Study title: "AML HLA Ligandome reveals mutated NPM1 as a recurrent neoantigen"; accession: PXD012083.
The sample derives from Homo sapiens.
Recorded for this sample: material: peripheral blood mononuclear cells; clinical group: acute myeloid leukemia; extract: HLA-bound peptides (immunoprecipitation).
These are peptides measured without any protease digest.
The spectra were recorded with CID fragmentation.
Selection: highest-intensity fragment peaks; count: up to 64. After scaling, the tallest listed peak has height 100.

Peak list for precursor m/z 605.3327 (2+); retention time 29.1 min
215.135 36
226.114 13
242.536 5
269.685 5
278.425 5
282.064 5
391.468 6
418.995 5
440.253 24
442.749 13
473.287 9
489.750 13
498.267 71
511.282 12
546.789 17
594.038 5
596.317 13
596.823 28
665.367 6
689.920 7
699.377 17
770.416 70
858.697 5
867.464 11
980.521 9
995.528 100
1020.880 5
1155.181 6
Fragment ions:
mz,ion
215.135,y2 +PV
440.253,y4 +PQ
511.282,y5 +A
980.521,y9
473.287,b4
699.377,b6 +PE
770.416,b7 +A
867.464,b8 +P
995.528,b9 +Q
498.267,b9(2+)
546.789,b10(2+) +P
489.750,b9-17(2+)
596.317,precursor-18(2+)
596.823,precursor-17(2+)
Proposed sequence: TKRSPEAPQPV - 99%
Error: -0.4 ppm
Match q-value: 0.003
Species: Homo sapiens
Observed mass: 1208.651 Da